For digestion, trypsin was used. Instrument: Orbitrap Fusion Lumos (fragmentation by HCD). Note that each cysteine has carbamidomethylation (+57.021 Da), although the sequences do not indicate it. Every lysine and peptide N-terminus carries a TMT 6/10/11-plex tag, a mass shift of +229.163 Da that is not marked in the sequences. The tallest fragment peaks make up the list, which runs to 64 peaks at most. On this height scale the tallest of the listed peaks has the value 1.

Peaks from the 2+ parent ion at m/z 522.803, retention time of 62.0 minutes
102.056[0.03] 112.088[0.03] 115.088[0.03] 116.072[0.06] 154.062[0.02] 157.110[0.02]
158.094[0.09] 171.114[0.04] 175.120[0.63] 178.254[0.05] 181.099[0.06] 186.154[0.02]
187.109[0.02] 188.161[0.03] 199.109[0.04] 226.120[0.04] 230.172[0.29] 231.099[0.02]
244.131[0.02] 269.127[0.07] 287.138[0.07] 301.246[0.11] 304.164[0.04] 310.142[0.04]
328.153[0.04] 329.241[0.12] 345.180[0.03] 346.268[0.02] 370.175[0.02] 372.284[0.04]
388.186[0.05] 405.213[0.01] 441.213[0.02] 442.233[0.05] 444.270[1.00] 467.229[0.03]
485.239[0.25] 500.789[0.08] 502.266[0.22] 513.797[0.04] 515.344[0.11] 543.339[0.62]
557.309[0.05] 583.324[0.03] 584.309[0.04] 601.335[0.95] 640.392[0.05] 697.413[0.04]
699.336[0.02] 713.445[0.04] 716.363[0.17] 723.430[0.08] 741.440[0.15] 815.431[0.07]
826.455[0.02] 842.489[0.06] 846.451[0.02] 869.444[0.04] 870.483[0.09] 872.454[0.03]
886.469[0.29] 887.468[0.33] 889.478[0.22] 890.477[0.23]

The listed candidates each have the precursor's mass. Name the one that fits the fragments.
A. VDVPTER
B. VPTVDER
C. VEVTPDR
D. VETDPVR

A. How many b and y ions match? 12 for A, 6 for B, 4 for C and 4 for D.

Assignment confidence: 99%
Fragment matches:
- Imm-E, 102.056
- Imm-R-NH3, 112.088
- y1-H2O, 157.110
- y1-NH3, 158.094
- internal PT-CO, 171.114
- y1, 175.120
- internal PT-H2O, 181.099
- internal PT, 199.109
- whole tag, 230.172
- internal TE, 231.099
- y2-NH3, 287.138
- a1, 301.246
- y2, 304.164
- internal PTE-H2O, 310.142
- internal PTE, 328.153
- b1, 329.241
- y3-NH3, 388.186
- y3, 405.213
- b2, 444.270
- y4-NH3, 485.239
- y4, 502.266
- precursor-H2O²⁺, 513.797
- a3, 515.344
- b3, 543.339
- y5-H2O, 583.324
- y5-NH3, 584.309
- y5, 601.335
- b4, 640.392
- y6-NH3, 699.336
- a5, 713.445
- y6, 716.363
- b5-H2O, 723.430
- b5, 741.440
- a6, 842.489
- b6, 870.483